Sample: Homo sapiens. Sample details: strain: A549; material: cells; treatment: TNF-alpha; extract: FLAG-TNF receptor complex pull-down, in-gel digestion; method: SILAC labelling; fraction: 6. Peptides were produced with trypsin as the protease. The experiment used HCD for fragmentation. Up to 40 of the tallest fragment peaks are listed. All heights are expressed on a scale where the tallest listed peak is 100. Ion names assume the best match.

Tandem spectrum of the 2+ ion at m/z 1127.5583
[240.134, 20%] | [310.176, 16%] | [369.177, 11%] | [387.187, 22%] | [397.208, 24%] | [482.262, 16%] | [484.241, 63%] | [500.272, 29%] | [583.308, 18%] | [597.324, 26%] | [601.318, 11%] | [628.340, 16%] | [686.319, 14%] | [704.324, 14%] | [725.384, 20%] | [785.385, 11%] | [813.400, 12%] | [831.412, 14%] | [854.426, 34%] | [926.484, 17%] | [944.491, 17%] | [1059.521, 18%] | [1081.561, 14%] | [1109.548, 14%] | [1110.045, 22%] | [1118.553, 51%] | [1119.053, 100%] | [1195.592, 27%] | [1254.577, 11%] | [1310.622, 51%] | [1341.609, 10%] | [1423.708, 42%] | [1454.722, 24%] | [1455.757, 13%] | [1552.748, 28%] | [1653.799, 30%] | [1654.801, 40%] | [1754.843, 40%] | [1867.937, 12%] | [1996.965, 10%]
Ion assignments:
- 240.13: b2-H2O
- 310.18: y2
- 369.18: b3-H2O
- 387.19: b3
- 397.21: y3
- 482.26: b4-H2O
- 484.24: y4
- 500.27: b4
- 583.31: b5-H2O
- 597.32: y5
- 601.32: b5
- 725.38: y6
- 813.40: b7-H2O
- 831.41: b7
- 854.43: y7
- 926.48: b8-H2O
- 944.49: b8
- 1059.52: b9
- 1081.56: y9
- 1118.55: parent-H2O²⁺
- 1119.05: parent-NH3²⁺
- 1195.59: y10
- 1310.62: y11
- 1423.71: y12
- 1552.75: y13
- 1653.80: y14
- 1654.80: y14 iso1
- 1754.84: y15
- 1867.94: y16
- 1996.97: y17
What it could be:
1. [Acetyl]-SKELTTEIDNNIEQISSYK [0.99]
PTMs: acetylation on the N-terminus; Monoisotopic mass: 2253.1012 Da; Matched intensity: 85%; Backbone bonds with an ion: 15 of 18; Residues whose order the peaks leave open: S1-K2, N11-I12, Y18-K19